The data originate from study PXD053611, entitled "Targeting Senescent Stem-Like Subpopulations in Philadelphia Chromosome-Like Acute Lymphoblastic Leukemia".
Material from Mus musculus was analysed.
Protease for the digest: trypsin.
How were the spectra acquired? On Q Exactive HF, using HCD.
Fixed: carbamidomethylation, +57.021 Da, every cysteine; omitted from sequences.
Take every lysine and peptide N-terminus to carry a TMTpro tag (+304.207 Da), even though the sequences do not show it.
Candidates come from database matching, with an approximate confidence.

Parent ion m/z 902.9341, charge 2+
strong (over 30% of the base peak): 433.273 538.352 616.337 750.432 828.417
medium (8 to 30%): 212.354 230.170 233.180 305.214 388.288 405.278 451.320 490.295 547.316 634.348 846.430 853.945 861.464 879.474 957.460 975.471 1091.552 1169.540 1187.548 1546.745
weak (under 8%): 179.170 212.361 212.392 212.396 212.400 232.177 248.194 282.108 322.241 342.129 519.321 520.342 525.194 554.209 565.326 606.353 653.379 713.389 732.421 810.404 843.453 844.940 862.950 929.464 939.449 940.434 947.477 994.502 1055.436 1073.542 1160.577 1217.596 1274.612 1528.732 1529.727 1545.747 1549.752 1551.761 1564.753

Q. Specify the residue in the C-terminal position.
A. Lysine, symbol K.

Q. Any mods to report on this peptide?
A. Yes, it carries phosphorylation on S4.

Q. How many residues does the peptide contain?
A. A total of 11 residues.

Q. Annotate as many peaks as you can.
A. 451.320 y(1), 538.352 y(2), 653.379 y(3), 750.432 y(4), 879.474 y(5), 994.502 y(6), 1091.552 y(7), 433.273 b(1), 490.295 b(2), 547.316 b(3), 1055.436 b(7), 520.342 y(2)-H2O, 732.421 y(4)-H2O, 861.464 y(5)-H2O, 1073.542 y(7)-H2O, 1160.577 y(8)-H3PO4, 1217.596 y(9)-H3PO4, 1274.612 y(10)-H3PO4, 616.337 b(4)-H3PO4, 713.389 b(5)-H3PO4, 828.417 b(6)-H3PO4, 957.460 b(7)-H3PO4, 1169.540 b(9)-H3PO4, 405.278 a(1), 519.321 a(3), 853.945 p-H3PO4²⁺, 342.129 internal PDE, 554.209 internal PDEPD, 305.214 cleaved tag

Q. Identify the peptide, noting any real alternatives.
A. QGGS(ph)PDEPDSK
Est. probability: 0.99

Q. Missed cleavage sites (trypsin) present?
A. No missed sites.

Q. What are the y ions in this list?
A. y1, y2, y3, y4, y5, y6 and y7.